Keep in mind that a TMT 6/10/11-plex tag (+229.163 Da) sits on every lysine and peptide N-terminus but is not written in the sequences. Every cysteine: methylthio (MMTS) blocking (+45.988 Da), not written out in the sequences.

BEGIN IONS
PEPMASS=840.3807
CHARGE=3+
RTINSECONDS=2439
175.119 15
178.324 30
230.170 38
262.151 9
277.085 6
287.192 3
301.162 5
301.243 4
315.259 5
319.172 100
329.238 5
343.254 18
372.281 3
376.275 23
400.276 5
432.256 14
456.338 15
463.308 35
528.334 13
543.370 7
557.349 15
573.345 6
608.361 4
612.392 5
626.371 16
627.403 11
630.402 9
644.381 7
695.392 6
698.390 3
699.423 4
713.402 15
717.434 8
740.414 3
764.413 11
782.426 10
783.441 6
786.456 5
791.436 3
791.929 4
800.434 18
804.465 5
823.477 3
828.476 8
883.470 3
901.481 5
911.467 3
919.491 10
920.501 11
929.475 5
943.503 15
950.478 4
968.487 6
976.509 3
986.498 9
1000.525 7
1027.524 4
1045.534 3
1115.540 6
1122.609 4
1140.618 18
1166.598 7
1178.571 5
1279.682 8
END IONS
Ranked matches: {"IISSSSDGS[+79.9663]NM[+15.9949]EGESSYSK": "firm"}
PTMs: phosphorylation on S9 and oxidation on M11
Chemical formula: C94[13C]8H166N23[15N]2O44PS
Monoisotopic mass: 2518.1188 Da
Share of listed intensity explained: 46%
Cleavages seen: 16 of 18
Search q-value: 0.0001
Residues whose order the peaks leave open: S9-M11
Peaks accounted for:
ion	m/z
cleaved tag	230.170
a1	315.259
b1	343.254
y1	376.275
b2	456.338
y2	463.308
b3	543.370
y3-H2O	608.361
b4-H2O	612.392
y3	626.371
b4	630.402
y4-H2O	695.392
b5-H2O	699.423
y4	713.402
b5	717.434
y5-H2O	782.426
b6-H2O	786.456
y5	800.434
b6	804.465
b7-H2O	901.481
y6-H2O	911.467
b7	919.491
b7 iso1	920.501
y6	929.475
y7-H2O	968.487
b8	976.509
y7	986.498
b9-H3PO4	1045.534
y8	1115.540

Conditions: The sample analysed here came from Mus musculus. Enzymatic digestion was performed using trypsin. Instrument of acquisition: Orbitrap Fusion Lumos.